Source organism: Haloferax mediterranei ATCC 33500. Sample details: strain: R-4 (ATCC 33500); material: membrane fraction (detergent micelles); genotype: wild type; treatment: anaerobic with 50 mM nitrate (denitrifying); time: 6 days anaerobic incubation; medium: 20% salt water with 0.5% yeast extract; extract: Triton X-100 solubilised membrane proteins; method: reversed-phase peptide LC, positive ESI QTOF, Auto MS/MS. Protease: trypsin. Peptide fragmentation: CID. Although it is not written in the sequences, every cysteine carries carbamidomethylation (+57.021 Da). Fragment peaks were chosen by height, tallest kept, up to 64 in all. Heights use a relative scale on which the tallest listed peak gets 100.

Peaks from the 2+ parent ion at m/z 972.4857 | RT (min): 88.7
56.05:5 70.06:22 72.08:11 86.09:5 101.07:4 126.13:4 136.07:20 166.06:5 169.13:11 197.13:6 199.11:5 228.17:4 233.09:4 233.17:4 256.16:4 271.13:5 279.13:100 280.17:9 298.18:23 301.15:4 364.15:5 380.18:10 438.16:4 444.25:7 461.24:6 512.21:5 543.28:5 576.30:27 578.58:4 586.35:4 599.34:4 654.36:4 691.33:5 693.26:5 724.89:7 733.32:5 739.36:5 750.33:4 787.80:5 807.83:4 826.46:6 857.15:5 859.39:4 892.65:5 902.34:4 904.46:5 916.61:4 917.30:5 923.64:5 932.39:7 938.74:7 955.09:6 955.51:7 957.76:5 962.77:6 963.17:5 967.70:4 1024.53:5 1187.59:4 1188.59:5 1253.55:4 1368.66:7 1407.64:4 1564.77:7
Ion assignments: immonium P 70.06, immonium V 72.08, immonium L/I 86.09, immonium Y 136.07, internal PV-CO 169.13, internal PV 197.13, internal TP 199.11, y2 279.13, y3 380.18, y4-H2O 461.24, y5 576.30, y6 739.36, b8 826.46, b9 955.51, b10-H2O 1024.53, b11-H2O 1187.59, b11-NH3 1188.59, b12 1368.66, b14 1564.77
Peptide: QLIAETAVESYYPVTPY 80%; something unlisted 20%